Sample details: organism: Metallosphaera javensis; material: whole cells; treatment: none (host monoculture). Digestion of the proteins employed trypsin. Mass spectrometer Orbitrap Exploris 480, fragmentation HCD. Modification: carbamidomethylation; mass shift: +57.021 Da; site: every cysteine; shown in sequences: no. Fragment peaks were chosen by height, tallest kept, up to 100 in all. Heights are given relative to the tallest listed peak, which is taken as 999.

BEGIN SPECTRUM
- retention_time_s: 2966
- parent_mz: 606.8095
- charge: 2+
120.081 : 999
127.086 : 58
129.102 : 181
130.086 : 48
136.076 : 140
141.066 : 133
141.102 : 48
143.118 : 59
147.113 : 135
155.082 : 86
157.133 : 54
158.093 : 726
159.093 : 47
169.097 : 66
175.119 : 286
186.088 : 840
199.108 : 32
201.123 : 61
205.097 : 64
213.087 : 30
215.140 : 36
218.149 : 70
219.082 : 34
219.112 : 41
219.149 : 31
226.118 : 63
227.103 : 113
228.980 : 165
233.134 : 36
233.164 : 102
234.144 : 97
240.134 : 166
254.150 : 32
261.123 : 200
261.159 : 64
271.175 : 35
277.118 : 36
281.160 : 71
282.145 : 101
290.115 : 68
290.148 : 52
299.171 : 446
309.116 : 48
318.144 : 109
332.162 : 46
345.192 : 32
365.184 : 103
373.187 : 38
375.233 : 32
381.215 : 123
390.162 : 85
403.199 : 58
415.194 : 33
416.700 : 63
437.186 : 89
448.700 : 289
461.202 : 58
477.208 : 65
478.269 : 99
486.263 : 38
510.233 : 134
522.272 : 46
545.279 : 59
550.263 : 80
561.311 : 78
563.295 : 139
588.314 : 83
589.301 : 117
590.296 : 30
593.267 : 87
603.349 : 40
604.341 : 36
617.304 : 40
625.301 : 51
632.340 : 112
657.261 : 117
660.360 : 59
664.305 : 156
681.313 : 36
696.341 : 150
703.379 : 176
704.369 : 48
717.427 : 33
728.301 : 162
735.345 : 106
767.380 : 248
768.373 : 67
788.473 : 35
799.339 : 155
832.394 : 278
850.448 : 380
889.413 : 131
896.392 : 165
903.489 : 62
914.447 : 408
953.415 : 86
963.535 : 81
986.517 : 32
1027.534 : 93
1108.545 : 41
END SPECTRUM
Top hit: NAIFAAM(ox)LMSK, probability 0.99
PTMs: oxidation on M7
Elemental formula: C53H89N13O15S2
Explained intensity: 53%
Cleavages seen: 9 of 10
Matched peaks: F immonium 120.081, b2 186.088, a2 158.093, b3 299.171, y8 914.447, y8-CH4SO 850.448, y7 767.380, y1-H2O 129.102, y7-CH4SO 703.379, y6 696.341, y1 147.113, y6-CH4SO 632.340, b7 735.345, y3 365.184, int. IF-CO 233.164, b3-NH3 282.145, y4 478.269, y2 234.144, y9 1027.534, int. FAAM(ox) 437.186, b6 588.314, y9-CH4SO 963.535, b3-H2O 281.160, int. AAM(ox) 290.115, int. IF 261.159, int. AAM(ox)L 403.199, int. FAA 290.148, y5 625.301, y1-NH3 130.086, int. AM(ox)L 332.162, int. FA 219.112, a3 271.175, int. AM(ox) 219.082